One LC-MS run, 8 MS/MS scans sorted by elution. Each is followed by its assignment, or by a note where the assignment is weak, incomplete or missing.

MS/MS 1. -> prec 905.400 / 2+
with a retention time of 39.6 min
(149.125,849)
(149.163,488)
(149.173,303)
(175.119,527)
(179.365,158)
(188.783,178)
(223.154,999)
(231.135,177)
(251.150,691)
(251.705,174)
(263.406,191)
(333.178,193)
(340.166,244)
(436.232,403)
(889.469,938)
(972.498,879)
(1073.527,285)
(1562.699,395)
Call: no peptide assigned

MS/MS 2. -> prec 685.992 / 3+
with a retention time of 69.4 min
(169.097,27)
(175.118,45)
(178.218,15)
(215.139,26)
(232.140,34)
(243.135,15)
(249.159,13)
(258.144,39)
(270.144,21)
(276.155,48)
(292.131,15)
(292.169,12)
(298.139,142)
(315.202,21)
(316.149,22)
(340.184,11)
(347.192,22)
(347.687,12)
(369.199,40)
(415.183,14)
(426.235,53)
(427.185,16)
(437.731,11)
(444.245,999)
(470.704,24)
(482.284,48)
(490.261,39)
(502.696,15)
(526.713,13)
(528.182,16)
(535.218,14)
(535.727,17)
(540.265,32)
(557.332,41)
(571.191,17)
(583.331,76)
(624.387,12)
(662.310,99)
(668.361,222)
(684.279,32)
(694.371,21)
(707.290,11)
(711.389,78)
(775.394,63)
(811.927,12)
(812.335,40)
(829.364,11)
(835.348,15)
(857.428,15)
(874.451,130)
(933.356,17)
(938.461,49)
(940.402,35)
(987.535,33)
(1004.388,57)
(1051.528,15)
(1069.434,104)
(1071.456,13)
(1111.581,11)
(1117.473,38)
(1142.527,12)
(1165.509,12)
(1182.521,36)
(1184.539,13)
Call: no confident match

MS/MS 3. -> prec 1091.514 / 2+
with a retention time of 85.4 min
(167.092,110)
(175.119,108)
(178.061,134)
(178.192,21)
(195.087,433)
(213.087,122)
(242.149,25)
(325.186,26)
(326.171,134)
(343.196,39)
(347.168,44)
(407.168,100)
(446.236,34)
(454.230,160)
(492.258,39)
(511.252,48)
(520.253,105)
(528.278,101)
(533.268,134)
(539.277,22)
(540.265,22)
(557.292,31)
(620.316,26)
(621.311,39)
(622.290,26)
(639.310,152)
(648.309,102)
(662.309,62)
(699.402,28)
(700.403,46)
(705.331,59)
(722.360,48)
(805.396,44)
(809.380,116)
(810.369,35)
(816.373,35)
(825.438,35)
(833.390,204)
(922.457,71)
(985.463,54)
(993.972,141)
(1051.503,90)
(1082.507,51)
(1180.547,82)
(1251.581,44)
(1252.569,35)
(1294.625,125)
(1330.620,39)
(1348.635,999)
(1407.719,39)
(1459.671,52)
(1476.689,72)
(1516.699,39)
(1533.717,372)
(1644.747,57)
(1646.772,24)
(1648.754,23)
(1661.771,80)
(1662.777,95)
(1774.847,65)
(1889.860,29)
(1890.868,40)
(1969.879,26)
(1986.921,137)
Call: no confident match
Seems to contain ions of: GHPDLQGQPAEEIFESVGDR (2+, m/z 1091.01): 175.12 y1, 195.09 b2, 347.17 y3, 407.17 b4, 446.24 y4, 520.25 b5, 533.27 y5, 648.31 b6, 662.31 y6, 705.33 b7, 809.38 y7, 833.39 b8, 922.46 y8, 1051.50 y9, 1180.55 y10, 1251.58 y11, 1348.64 y12, 1476.69 y13, 1533.72 y14, 1648.75 b15, 1661.77 y15

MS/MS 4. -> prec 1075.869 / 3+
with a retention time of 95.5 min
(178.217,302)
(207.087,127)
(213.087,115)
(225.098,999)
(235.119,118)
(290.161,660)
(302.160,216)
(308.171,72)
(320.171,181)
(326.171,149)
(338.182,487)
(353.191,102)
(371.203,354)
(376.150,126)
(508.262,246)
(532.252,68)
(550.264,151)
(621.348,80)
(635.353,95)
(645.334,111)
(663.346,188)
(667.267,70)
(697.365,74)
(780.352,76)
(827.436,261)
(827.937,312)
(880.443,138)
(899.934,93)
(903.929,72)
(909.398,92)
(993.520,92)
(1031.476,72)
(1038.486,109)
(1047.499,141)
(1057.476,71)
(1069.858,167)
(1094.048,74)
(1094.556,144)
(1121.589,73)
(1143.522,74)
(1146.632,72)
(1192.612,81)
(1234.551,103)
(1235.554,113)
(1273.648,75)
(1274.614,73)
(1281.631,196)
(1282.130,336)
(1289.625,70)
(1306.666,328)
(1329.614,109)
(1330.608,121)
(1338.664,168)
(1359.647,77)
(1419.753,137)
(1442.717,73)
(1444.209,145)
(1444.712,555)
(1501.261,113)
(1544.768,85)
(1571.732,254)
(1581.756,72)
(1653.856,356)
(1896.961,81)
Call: not identified
Seems to contain ions of: HSLPDLPYDYGALEPHINAQIMQLHHSK (3+, m/z 1075.53): 225.10 b2, 338.18 b3, 371.20 y3, 508.26 y4, 550.26 b5, 621.35 y5, 663.35 b6, 880.44 y7, 1038.49 b9, 1121.59 y9, 1306.67 y11, 1329.61 b12, 1419.75 y12, 1571.73 b14, 1653.86 y14

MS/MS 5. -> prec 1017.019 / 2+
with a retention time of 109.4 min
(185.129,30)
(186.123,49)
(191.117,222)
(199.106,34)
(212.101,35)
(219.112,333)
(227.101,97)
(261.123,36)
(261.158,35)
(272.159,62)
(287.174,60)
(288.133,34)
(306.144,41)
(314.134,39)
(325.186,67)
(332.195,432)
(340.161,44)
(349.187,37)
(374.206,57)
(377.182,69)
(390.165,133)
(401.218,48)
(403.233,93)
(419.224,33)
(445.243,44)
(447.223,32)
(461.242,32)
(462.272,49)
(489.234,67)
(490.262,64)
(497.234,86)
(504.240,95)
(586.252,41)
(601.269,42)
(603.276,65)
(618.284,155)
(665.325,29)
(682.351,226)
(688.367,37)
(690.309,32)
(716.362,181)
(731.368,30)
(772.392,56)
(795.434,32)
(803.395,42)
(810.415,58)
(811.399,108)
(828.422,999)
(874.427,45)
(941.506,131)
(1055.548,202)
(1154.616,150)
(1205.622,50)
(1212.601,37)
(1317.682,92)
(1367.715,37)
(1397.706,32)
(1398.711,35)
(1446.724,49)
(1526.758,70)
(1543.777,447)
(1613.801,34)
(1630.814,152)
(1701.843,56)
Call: not identified

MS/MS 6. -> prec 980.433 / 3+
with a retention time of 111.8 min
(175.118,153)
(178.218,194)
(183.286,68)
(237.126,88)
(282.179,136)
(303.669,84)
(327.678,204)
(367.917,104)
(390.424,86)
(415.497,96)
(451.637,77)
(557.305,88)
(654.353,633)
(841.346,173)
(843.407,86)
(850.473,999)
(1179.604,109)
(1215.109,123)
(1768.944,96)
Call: no confident match

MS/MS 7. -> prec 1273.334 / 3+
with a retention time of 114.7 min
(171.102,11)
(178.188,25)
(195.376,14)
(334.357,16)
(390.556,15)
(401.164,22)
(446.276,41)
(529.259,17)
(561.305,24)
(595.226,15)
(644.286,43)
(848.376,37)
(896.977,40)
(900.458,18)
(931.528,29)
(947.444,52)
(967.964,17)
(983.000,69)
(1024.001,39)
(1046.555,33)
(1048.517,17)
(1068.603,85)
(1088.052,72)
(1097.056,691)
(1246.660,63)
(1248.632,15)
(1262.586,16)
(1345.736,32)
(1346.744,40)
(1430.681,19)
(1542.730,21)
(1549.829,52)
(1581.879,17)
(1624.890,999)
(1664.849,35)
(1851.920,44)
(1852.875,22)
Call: no confident match

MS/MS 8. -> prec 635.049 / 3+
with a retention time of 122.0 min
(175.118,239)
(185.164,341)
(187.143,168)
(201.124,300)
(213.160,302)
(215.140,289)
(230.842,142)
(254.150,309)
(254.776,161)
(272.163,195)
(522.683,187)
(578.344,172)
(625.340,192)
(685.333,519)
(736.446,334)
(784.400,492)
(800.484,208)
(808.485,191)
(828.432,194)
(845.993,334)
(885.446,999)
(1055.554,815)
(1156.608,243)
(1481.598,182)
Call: IVIDGIDISKLPLHTLR (confidence 0.65); or another sequence or form (confidence 0.35)
Peak annotations: 175.12 y1, 185.16 a2, 213.16 b2, 736.45 y6, 808.49 b15^2, 845.99 y15^2

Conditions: Organism(s): Homo sapiens. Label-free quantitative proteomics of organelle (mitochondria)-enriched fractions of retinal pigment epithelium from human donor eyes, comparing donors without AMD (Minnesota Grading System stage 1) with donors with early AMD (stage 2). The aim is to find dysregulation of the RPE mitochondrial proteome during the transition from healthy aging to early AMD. The sample: material: retinal pigment epithelium, organelle-enriched fraction; clinical group: early AMD (Minnesota Grading System stage 2). Digestion was done with trypsin. Data acquired on Orbitrap Fusion Lumos.